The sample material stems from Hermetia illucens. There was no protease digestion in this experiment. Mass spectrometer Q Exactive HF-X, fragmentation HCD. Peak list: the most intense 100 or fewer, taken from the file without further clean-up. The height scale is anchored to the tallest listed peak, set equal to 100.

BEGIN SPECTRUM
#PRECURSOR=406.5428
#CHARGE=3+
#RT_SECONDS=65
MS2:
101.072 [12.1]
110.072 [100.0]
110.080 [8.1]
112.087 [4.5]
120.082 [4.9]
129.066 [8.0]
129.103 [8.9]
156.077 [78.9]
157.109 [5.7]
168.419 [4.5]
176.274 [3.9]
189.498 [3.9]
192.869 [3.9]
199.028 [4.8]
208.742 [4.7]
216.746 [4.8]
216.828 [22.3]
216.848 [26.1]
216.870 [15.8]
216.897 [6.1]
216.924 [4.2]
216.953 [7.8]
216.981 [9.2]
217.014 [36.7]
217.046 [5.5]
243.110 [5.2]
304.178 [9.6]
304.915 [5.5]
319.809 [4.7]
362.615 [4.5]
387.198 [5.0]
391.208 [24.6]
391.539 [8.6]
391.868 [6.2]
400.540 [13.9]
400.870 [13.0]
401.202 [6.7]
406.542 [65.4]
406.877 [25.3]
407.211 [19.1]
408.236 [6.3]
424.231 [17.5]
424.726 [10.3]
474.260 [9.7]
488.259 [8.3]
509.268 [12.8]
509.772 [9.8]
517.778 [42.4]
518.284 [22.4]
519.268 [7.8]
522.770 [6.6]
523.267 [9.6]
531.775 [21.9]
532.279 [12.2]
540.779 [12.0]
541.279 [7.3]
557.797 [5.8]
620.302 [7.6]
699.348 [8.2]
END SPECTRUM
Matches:
  RFSQTARQSH	99%
Mods: none
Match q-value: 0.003
Species: Hermetia illucens
Observed mass: 1216.607 Da
Annotation: H immonium at 110.072 | y1 at 156.077 | prec 3+ at 406.542 | prec 3+ isotope at 406.877 | b3 at 391.208 | b9 2+ at 531.775 | prec 3+ 2nd isotope at 407.211 | b7 2+ at 424.231 | prec-H2O 3+ at 400.540 | prec-H2O 3+ isotope at 400.870 | b9 2+ isotope at 532.279 | Q immonium at 101.072 | b9-NH3 2+ at 523.267 | b2 at 304.178 | b8 2+ at 488.259 | y6 at 699.348 | b4 at 519.268 | prec-H2O 3+ 2nd isotope at 401.202 | b9-H2O 2+ at 522.770 | y2 at 243.110 | F immonium at 120.082 | R-NH3 immonium at 112.087